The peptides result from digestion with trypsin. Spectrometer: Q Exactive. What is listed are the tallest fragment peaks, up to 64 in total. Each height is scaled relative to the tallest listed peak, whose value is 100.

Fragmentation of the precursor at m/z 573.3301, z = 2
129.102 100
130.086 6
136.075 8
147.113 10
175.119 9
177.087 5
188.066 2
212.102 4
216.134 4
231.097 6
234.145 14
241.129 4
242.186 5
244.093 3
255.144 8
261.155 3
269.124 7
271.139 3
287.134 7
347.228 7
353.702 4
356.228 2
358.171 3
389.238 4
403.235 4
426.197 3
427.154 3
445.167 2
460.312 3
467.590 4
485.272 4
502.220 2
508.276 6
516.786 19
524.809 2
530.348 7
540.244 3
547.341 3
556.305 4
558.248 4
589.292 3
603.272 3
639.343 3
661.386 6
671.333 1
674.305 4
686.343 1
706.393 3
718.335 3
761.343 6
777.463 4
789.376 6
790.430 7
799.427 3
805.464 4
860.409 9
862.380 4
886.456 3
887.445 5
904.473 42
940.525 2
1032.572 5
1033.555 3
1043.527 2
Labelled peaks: 129.102 -> y(1)-H2O, 130.086 -> y(1)-NH3, 147.113 -> y(1), 216.134 -> y(2)-H2O, 234.145 -> y(2), 242.186 -> b(2), 347.228 -> y(3), 356.228 -> b(3), 445.167 -> int. NENS, 460.312 -> y(4), 485.272 -> b(4), 508.276 -> y(9)-NH3 2+, 516.786 -> y(9) 2+, 547.341 -> y(5), 661.386 -> y(6), 686.343 -> b(6), 790.430 -> y(7), 799.427 -> b(7), 886.456 -> y(8)-H2O, 887.445 -> y(8)-NH3, 904.473 -> y(8), 1032.572 -> y(9)
First choice: IKNENSLLSK (99%)
Modified residues: none | Elemental formula: C49H88N14O17 | Calculated monoisotopic mass: 1144.6452 Da | Precursor mass error: +0.4 ppm | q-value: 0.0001 | Observed mass: 1144.646 Da